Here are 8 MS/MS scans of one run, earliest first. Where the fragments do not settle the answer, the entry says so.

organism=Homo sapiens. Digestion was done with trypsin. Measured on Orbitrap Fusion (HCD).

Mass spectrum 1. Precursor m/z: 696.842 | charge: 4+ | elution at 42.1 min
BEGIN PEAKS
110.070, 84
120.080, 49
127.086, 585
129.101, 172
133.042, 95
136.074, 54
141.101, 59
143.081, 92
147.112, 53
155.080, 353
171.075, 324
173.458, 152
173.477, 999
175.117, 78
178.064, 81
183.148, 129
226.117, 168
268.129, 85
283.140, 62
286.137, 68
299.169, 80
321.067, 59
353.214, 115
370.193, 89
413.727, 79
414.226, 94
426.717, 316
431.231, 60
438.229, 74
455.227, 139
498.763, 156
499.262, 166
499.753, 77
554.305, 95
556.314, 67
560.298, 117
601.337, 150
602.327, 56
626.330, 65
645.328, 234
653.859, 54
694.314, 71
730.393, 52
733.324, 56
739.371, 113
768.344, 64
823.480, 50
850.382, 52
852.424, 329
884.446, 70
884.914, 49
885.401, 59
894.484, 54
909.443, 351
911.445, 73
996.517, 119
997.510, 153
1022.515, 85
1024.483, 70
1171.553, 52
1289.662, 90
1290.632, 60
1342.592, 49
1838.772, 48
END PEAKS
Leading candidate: LFEYGGFPPESNYLFLGDYVDRGK picked at isotope +1 - leaning, 80%
Matched peaks:
* 909.443 = y(8)
* 852.424 = y(7)
* 426.717 = y(7)++
* 129.101 = y(1)-H2O
* 455.227 = y(8)++
* 1022.515 = y(9)
* 911.445 = b(8)
* 556.314 = y(5)-H2O
* 1290.632 = b(22)++
* 136.074 = imm Y
* 147.112 = y(1)
* 120.080 = imm F

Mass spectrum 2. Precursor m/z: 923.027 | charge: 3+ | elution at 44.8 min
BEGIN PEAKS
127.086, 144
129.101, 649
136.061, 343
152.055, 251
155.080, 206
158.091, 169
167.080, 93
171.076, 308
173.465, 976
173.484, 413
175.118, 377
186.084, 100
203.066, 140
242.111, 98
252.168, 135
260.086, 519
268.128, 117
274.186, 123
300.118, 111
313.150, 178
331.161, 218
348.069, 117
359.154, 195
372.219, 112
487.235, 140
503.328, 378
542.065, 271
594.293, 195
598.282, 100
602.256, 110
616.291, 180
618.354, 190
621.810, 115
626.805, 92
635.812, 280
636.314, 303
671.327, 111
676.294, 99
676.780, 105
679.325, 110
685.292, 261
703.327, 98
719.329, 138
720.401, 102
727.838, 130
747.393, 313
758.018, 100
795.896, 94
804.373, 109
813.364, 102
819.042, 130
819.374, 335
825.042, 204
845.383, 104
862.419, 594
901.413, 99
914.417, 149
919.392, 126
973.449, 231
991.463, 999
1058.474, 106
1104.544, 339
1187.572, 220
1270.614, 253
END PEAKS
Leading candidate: SDGVKESSES[+79.9663]TNT[+79.9663]T[+79.9663]IEDEDTKVR - doubtful, 35%; alternatively SDGVKESSES[+79.9663]T[+79.9663]NTT[+79.9663]IEDEDTKVR - doubtful, 25%; alternatively SDGVKESSEST[+79.9663]NT[+79.9663]T[+79.9663]IEDEDTKVR - doubtful, 25%
The peaks do not settle the modification site.
Organism: Homo sapiens
Matched peaks (first sequence):
* 991.463 = y(8)
* 862.419 = y(7)
* 260.086 = b(3)
* 503.328 = y(4)
* 175.118 = y(1)
* 1104.544 = y(9)
* 747.393 = y(6)
* 973.449 = y(8)-H2O
* 1187.572 = y(10)-H3PO4
* 331.161 = a(4)
* 594.293 = y(10)-H3PO4++
* 359.154 = b(4)
* 618.354 = y(5)
* 616.291 = b(6)
* 158.091 = y(1)-NH3
* 203.066 = b(2)
* 487.235 = y(8)-H2O++
* 252.168 = y(4)++
* 919.392 = b(9)
* 274.186 = y(2)
* 602.256 = b(12)-H3PO4++
* 598.282 = b(6)-H2O
* 703.327 = b(7)

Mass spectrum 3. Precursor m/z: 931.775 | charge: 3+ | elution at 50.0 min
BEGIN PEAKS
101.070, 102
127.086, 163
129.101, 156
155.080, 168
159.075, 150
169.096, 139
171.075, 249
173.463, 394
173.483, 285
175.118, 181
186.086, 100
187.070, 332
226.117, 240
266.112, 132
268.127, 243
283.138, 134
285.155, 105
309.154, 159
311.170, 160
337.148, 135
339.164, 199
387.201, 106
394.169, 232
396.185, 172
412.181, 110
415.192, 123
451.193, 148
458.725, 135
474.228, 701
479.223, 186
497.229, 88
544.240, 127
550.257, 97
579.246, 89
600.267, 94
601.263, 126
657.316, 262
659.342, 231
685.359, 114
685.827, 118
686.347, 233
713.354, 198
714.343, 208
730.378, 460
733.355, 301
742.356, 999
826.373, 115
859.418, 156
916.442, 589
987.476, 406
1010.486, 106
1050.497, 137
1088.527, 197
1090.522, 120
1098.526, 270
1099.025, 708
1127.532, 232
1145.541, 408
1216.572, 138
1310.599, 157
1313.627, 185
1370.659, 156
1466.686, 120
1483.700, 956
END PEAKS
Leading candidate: none found

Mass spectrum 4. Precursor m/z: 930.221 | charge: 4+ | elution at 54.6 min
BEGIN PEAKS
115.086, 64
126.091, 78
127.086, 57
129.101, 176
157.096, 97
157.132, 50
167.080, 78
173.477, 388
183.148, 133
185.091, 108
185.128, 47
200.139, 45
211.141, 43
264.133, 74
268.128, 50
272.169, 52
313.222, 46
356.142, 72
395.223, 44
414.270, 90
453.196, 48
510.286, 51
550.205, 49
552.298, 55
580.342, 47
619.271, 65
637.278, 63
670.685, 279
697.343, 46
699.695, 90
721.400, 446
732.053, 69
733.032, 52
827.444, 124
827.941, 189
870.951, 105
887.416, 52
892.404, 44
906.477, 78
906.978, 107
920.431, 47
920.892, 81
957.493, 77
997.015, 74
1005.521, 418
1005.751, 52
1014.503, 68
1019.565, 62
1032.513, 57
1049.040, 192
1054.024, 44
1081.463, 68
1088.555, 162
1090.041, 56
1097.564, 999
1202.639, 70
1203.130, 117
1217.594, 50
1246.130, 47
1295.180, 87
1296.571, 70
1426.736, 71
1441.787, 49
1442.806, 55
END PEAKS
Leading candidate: IAKTPSPPEEPSPLPS[+79.9663]PTASPN[+0.9840]HTLAPASPAPARPR - fairly confident, 85%
Organism: Homo sapiens
Matched peaks:
* 721.400 = y(14)++
* 1005.521 = y(20)++
* 670.685 = y(20)+++
* 827.941 = y(16)++ M+1
* 1088.555 = y(22)-H3PO4++
* 827.444 = y(16)++
* 906.978 = y(18)++ M+1
* 870.951 = y(17)++
* 414.270 = b(4)
* 906.477 = y(18)++
* 997.015 = y(20)-NH3++
* 356.142 = PEE internal
* 1426.736 = b(14)-H2O
* 637.278 = PSPPEE internal
* 1019.565 = y(10)
* 1032.513 = b(10)-H2O
* 1090.041 = b(22)-H3PO4++
* 272.169 = y(2)
* 510.286 = y(10)++
* 157.132 = a(2)
* 1217.594 = b(12)-NH3
* 1441.787 = y(14)
* 453.196 = PPEE internal
* 185.128 = b(2)
* 580.342 = b(6)-H2O
* 313.222 = b(3)
* 395.223 = PSPL internal

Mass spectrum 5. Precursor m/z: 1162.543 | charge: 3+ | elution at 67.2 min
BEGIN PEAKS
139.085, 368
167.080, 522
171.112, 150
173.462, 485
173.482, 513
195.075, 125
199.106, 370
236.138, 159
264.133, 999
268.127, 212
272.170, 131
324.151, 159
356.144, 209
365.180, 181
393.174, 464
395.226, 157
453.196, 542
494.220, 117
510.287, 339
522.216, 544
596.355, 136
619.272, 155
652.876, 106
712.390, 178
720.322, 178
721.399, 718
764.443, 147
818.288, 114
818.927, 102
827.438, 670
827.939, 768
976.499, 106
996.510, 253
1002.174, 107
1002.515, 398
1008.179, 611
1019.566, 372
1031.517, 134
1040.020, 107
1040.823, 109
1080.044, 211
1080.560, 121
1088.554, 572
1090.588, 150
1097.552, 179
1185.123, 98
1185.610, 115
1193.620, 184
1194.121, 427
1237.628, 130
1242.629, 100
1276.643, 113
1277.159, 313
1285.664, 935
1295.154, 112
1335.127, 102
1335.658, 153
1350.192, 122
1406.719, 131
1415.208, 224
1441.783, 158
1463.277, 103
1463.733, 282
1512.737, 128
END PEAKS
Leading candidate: TPS[+79.9663]PPEEPSPLPSPT[+79.9663]ASPN[+0.9840]HTLAPASPAPARPR - fairly confident, 90%
Organism: Homo sapiens
Matched peaks:
* 1285.664 = y(26)-H3PO4++
* 827.939 = y(16)++ M+1
* 721.399 = y(14)++
* 827.438 = y(16)++
* 1088.554 = y(22)-H3PO4++
* 453.196 = PPEE internal
* 1194.121 = y(23)++
* 1019.566 = y(10)
* 199.106 = b(2)
* 510.287 = y(10)++
* 1277.159 = y(25)-H2O++
* 1463.733 = y(28)++
* 996.510 = y(20)-H3PO4++
* 268.127 = b(3)-H3PO4
* 1080.044 = y(21)-H2O++
* 356.144 = PEE internal
* 1193.620 = y(24)-H3PO4++
* 365.180 = b(4)-H3PO4
* 720.322 = b(7)-H3PO4
* 712.390 = y(14)-H2O++
* 324.151 = PPE internal
* 1441.783 = y(14)
* 395.226 = PSPL internal
* 1090.588 = y(11)
* 171.112 = a(2)
* 764.443 = y(7)
* 596.355 = y(5)
* 272.170 = y(2)
* 1350.192 = y(27)-H3PO4++
* 818.288 = b(7)
* 1040.020 = y(21)-H3PO4++
* 652.876 = y(13)++
* 818.927 = y(16)-NH3++
* 1242.629 = y(24)++

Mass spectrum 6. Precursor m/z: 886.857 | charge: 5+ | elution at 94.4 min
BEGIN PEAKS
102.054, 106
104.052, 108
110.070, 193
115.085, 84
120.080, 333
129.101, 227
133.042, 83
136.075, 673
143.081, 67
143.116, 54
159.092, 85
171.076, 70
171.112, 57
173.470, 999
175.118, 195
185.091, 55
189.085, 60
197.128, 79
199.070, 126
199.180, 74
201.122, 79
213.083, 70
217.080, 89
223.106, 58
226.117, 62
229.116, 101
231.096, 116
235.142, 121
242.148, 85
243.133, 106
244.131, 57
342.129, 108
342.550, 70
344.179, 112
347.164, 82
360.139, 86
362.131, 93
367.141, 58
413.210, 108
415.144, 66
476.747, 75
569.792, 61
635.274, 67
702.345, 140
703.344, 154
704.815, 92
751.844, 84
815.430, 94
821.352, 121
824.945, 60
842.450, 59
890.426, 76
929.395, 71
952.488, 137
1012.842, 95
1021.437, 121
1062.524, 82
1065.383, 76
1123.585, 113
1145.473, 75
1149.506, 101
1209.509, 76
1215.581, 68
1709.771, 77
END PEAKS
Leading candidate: ESYVETELIFALAKTNRLAELEEFINGPNNAHIQQVGDR picked at isotope +1 - tentative, 55%; alternatively ESYVETELIFALAKTNRLAELEEFIN[+0.9840]GPNNAHIQQVGDR - doubtful, 5%
The extra dalton could be deamidation or an isotope peak.
Matched peaks (first sequence):
* 136.075 = imm Y
* 120.080 = imm F
* 175.118 = y(1)
* 110.070 = imm H
* 703.344 = y(13)++
* 702.345 = y(6)
* 952.488 = y(8)
* 199.070 = b(2)-H2O
* 344.179 = TEL internal
* 413.210 = QQVG internal
* 342.129 = ETE-H2O internal
* 102.054 = a(1)
* 815.430 = y(7)
* 362.131 = b(3)-H2O
* 217.080 = b(2)
* 360.139 = ETE internal
* 347.164 = y(3)
* 476.747 = y(8)++
* 189.085 = a(2)

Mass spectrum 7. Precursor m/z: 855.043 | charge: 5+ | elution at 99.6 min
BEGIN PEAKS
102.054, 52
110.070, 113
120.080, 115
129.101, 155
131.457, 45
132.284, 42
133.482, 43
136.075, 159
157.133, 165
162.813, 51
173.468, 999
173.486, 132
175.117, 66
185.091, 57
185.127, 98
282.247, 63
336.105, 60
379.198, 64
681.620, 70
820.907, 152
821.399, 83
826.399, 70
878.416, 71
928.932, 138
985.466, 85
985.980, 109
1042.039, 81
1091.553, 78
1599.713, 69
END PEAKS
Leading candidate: LALTTAEFLAYQC[+57.0215]EKHVLVILTDMSSYAEALREVSAAR picked at isotope +1 - tentative, 55%; alternatively LALTTAEFLAYQ[+0.9840]C[+57.0215]EKHVLVILTDMSSYAEALREVSAAR - doubtful, 5%
The extra dalton could be deamidation or an isotope peak.
Matched peaks (first sequence):
* 157.133 = a(2)
* 136.075 = imm Y
* 820.907 = y(15)++
* 928.932 = y(17)++
* 120.080 = imm F
* 110.070 = imm H
* 185.127 = b(2)
* 985.466 = y(18)++
* 1042.039 = y(19)++
* 1091.553 = y(20)++
* 878.416 = y(16)++
* 175.117 = y(1)
* 102.054 = imm E

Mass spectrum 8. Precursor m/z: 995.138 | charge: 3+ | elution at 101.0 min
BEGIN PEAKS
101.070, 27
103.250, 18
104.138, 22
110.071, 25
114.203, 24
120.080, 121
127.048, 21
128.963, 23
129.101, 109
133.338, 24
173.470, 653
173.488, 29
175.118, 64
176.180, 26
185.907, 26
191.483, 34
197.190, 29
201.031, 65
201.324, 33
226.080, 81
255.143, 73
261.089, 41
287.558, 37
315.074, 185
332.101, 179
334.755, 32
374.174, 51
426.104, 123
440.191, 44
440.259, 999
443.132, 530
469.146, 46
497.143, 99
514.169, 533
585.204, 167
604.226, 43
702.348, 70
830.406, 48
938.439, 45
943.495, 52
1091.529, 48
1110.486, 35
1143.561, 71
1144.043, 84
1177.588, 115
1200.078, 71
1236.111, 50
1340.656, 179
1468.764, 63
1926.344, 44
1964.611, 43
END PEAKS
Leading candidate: C[+39.9949]GNQAAIMELDDTLKYSFLQFDPAPR - leaning, 75%
Matched peaks:
* 440.259 = y(4)
* 514.169 = b(5)
* 443.132 = b(4)
* 315.074 = b(3)
* 1340.656 = y(11)
* 585.204 = b(6)
* 426.104 = b(4)-NH3
* 120.080 = imm F
* 1177.588 = y(10)
* 497.143 = b(5)-NH3
* 255.143 = y(2)-NH3
* 1143.561 = y(19)++
* 702.348 = y(6)
* 201.031 = b(2)
* 175.118 = y(1)
* 1468.764 = y(12)
* 943.495 = y(8)
* 374.174 = IME internal
* 830.406 = y(7)
* 261.089 = ME internal
* 101.070 = imm Q